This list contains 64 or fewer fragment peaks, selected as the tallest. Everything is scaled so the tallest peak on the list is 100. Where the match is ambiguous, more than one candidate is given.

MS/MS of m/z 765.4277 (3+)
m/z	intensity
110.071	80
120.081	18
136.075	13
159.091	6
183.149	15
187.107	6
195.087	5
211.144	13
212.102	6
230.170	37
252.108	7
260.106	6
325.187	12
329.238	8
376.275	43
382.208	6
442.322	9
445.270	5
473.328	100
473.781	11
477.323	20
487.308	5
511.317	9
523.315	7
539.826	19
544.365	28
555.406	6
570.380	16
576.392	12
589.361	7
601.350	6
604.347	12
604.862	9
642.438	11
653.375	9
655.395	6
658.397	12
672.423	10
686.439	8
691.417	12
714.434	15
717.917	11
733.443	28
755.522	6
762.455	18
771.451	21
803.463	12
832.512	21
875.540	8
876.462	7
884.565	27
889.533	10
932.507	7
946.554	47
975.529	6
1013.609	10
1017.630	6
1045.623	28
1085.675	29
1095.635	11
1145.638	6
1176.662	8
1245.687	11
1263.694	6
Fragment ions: 376.275 y1 +K(tmt), 473.328 y2 +P, 544.365 y3 +A, 672.423 y4 +Q, 803.463 y5 +M, 932.507 y6 +E, 329.238 b1 +(tmt)-V, 442.322 b2 +L, 570.380 b3 +Q, 733.443 b4 +Y, 832.512 b5 +V, 889.533 b6 +G, 946.554 b7 +G, 1045.623 b8 +V, 1176.662 b9 +M, 1263.694 b10 +S, 655.395 y4-NH3, 1245.687 b10-H2O, 1017.630 a8, 187.107 int. SV, 260.106 int. MQ, 136.075 imm. Y, 230.170 whole tag
Matches:
#1 (tmt)-VLQYVGGVMSVEMQAPK(tmt): almost certain, 99%
Modifications: a TMT 6/10/11-plex tag on the N-terminus and a TMT 6/10/11-plex tag on K17 | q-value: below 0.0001 | Organism: Mus musculus | Neutral mass: 2293.261 Da | Order not fixed by the main ion series: none

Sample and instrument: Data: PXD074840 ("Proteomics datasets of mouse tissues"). organism=Mus musculus. Proteolysis: trypsin. Spectra were acquired by HCD fragmentation; the instrument was Orbitrap Exploris 240.